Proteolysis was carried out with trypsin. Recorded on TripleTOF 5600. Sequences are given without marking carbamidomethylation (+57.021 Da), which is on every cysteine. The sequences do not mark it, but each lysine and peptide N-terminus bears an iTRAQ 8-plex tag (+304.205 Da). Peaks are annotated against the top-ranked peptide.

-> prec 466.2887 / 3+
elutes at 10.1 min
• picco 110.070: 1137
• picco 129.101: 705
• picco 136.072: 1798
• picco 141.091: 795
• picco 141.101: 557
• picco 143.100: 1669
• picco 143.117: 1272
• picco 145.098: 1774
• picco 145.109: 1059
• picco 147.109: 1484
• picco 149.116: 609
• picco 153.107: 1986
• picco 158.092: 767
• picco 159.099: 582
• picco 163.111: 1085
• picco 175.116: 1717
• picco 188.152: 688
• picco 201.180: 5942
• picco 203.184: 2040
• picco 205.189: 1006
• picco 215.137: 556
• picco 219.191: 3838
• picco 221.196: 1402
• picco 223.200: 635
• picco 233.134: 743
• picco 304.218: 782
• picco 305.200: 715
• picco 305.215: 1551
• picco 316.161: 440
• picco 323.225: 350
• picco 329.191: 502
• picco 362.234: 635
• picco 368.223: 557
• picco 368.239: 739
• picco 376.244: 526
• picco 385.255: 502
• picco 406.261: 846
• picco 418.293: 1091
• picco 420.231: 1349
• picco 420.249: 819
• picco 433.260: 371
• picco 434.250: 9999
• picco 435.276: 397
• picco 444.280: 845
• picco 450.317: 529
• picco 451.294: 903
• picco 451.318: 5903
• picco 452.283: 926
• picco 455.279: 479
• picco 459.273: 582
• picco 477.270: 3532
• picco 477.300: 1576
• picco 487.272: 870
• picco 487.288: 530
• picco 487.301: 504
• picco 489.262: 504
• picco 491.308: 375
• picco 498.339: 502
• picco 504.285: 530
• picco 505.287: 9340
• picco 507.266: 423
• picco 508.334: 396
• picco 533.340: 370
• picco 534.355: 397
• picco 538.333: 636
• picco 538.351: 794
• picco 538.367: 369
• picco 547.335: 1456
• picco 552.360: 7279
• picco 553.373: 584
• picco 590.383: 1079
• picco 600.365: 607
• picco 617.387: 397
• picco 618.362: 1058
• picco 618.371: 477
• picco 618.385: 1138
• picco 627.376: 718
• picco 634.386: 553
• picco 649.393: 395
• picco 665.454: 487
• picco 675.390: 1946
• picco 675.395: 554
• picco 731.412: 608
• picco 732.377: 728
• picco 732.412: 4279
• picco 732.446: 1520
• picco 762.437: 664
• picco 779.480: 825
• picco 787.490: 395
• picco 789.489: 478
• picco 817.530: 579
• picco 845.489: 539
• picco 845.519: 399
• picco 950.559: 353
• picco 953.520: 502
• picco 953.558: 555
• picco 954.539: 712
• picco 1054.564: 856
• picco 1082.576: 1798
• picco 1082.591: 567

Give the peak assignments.
y1+ +K 451.318, y2+ +T 552.360, y3+ +I 665.454, y5+ +GG 779.480, b1+ +E 434.250, b2+ +A 505.287, b3+ +I 618.371, b4+ +G 675.395, b5+ +G 732.412, b6+ +I 845.489, y2-H2O+ 534.355, b2-H2O+ 487.288, b3-H2O+ 600.365, a1+ 406.261, a2+ 477.300, a3+ 590.383

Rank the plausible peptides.
EAIGGITK
Reliability: 0.99
Competing matches: n/a

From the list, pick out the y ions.
y1, y2, y3 and y5.